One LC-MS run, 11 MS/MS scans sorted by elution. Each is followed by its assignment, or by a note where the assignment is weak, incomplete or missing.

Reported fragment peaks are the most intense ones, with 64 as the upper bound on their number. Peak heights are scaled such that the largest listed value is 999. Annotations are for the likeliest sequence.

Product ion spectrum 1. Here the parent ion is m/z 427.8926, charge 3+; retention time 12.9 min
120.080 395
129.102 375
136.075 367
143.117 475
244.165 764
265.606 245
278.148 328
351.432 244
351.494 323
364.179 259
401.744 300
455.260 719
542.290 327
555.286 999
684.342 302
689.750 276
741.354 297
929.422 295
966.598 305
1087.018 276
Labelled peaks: no ion series assigned
Match: none found

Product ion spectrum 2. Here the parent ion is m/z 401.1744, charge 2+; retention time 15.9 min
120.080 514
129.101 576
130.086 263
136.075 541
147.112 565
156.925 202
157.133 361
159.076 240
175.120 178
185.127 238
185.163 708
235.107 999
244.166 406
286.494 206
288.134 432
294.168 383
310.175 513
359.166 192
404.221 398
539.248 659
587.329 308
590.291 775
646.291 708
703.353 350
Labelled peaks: no ion series assigned
Match: unassigned

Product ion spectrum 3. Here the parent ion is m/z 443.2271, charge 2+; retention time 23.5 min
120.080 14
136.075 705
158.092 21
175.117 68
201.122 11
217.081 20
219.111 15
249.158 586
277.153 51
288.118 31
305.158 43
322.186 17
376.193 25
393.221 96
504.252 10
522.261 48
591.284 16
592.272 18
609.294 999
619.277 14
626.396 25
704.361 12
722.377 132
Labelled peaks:
y1 +R 175.117
y2 +F 322.186
y3 +A 393.221
y4 +E 522.261
y5 +S 609.294
y6 +I 722.377
b2 +YI 277.153
y1-NH3 158.092
y2-NH3 305.158
y3-NH3 376.193
y4-H2O 504.252
y5-H2O 591.284
y5-NH3 592.272
y6-H2O 704.361
a2 249.158
internal IS 201.122
internal SE 217.081
internal AF 219.111
internal SEA 288.118
immonium F 120.080
immonium Y 136.075
Match: YISEAFR (98%)
Elemental formula: C41H60N10O12 | Order not fixed by the main ion series: none

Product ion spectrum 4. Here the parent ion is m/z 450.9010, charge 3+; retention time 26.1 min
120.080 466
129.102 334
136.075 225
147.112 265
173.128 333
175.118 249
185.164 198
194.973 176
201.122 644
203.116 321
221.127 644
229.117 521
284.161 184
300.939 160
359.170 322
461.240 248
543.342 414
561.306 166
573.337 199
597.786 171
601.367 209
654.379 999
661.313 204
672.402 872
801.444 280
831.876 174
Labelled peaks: no ion series assigned
Match: unknown

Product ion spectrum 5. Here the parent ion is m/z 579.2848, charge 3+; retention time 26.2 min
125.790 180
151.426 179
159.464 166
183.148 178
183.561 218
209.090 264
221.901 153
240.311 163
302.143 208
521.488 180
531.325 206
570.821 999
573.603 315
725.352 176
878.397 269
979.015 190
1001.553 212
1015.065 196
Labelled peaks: no ion series assigned
Match: none found

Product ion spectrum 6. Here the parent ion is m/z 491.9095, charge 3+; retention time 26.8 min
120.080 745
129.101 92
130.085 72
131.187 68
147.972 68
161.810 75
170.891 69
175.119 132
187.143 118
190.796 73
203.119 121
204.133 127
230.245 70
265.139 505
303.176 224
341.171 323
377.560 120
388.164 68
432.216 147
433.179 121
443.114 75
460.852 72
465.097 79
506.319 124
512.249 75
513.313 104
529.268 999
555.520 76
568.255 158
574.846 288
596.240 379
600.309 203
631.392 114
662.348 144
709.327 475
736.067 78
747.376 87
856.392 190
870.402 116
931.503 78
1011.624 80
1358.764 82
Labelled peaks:
y1 +R 175.119
y2 +Q 303.176
y3 +E 432.216
y4 +P 529.268
y4++ 265.139
y5 +A 600.309
y6 +F 747.376
y4-NH3 512.249
b4-H2O 433.179
b5-H2O 596.240
b6-H2O 709.327
b7-H2O 856.392
immonium F 120.080
Match: EPSHYIFAPEQR (98%)
Elemental formula: C67H96N18O20 | Order not fixed by the main ion series: E1-I6

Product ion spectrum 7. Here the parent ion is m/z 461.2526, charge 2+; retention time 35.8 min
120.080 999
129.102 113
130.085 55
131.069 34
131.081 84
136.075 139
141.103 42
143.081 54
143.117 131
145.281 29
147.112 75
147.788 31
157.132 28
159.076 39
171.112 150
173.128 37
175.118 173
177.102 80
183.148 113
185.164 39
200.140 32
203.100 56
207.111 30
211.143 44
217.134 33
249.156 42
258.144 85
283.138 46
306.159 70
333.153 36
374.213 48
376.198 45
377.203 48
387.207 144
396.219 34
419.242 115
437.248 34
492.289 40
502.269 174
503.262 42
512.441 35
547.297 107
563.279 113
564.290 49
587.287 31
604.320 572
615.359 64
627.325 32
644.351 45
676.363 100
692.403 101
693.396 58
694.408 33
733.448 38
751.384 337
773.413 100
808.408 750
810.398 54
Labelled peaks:
y1 +R 175.118
y2 +M 306.159
y3 +I 419.242
y5 +AG 547.297
y6 +G 604.320
y7 +F 751.384
y7++ 376.198
y8 +G 808.408
b2 +IG 171.112
b6 503.262
y6-NH3 587.287
a2 143.117
internal GFGA 333.153
immonium F 120.080
Match: IGFGAGIMR (75%); else other (25%)

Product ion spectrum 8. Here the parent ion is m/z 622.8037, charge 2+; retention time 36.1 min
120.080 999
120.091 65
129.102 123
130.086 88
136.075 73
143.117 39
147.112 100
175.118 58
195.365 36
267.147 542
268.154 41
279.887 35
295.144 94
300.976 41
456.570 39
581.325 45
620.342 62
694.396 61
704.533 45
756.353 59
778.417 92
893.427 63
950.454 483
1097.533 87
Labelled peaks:
y1 +K 147.112
y6 620.342
y8 +SA 778.417
y9 +D 893.427
y10 +G 950.454
y11 +F 1097.533
b2 +FF 295.144
y1-H2O 129.102
y1-NH3 130.086
a2 267.147
immonium F 120.080
Match: FFGDSAASMAIK (95%)
Elemental formula: C56H85N13O17S | Order not fixed by the main ion series: S5-A6, A7-I11

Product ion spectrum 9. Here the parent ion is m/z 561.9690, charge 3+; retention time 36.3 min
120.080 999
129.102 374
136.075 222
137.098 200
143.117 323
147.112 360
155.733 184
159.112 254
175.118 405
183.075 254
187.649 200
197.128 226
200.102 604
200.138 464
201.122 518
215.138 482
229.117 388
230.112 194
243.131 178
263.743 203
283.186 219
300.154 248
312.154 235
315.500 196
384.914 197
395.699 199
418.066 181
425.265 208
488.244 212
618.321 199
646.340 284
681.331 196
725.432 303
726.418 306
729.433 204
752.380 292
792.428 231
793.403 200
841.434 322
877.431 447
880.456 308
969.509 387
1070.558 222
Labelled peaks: no ion series assigned
Match: unknown

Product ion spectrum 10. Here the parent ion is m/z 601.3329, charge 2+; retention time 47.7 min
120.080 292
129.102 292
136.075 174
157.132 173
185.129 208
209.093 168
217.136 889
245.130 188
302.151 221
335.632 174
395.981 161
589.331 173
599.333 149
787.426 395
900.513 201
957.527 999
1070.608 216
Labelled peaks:
y7 787.426
y8 +L 900.513
y9 +G 957.527
y10 +L 1070.608
b2 +ML 245.130
b3 +G 302.151
a2 217.136
internal AL-CO 157.132
internal AL 185.129
Match: MLGLDALELAR (85%); else other (15%)
Elemental formula: C52H92N14O16S | Order not fixed by the main ion series: D5-R11

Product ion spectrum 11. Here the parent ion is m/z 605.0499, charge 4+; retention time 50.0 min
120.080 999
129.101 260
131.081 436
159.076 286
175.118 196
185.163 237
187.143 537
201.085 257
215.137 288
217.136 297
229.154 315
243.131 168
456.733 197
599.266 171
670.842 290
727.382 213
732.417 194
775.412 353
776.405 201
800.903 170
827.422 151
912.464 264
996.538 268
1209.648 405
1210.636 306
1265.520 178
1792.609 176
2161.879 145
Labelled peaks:
y7 775.412
y8 +H 912.464
y8++ 456.733
y11 +PSL 1209.648
y12++ +M 670.842
y13++ +L 727.382
y15++ +AE 827.422
b2 +SA 159.076
y1-H2O 129.101
b6-H2O 599.266
a2 131.081
internal TL-CO 187.143
internal AE 201.085
internal TL 215.137
immonium F 120.080
Match: SADETLFAELMPSLHGIHYASK (90%)
Elemental formula: C108H165N27O34S | Order not fixed by the main ion series: S1-A2, D3-F7, A8-E9, P12-L14, G16-K22

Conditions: Proteolytic enzyme: trypsin. Acquisition details: instrument Orbitrap Exploris 480, fragmentation HCD.